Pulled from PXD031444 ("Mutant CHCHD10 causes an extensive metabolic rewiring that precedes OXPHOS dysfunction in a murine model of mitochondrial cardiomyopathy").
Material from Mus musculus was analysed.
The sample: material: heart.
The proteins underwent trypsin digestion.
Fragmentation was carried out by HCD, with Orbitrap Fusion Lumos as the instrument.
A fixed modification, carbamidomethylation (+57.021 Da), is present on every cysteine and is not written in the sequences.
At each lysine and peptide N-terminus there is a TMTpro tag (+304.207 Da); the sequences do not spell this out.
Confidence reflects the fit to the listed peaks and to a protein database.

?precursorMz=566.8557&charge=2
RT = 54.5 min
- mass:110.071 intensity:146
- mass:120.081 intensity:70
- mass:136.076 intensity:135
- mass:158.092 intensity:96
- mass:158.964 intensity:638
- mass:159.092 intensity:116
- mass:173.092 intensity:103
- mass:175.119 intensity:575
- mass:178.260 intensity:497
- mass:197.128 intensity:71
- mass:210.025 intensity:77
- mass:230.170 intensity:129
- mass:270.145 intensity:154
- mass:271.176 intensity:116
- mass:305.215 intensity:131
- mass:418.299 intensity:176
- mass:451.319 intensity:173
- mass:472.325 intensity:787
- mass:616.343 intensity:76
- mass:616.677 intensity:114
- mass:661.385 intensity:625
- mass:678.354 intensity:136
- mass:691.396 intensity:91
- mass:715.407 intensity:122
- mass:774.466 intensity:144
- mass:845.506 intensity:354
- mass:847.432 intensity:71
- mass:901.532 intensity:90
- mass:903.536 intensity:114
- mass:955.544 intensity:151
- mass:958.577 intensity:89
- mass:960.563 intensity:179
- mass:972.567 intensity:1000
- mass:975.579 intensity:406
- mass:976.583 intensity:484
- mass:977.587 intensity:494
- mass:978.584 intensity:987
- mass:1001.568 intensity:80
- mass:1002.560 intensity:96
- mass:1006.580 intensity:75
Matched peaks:
m/z 175.119: y1+
m/z 472.325: y4+
m/z 715.407: y6+
m/z 418.299: b1+
m/z 661.385: b3+
m/z 774.466: b4+
m/z 845.506: b5+
m/z 158.092: y1-NH3+
m/z 271.176: y2-NH3+
m/z 305.215: whole tag
Best match: IQDLAIR
Reliability: high
Calculated monoisotopic mass: 1131.6936 Da
Backbone bonds with an ion: 5 of 6
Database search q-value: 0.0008
Taxon: Mus musculus
Order taken from the database: Q2-D3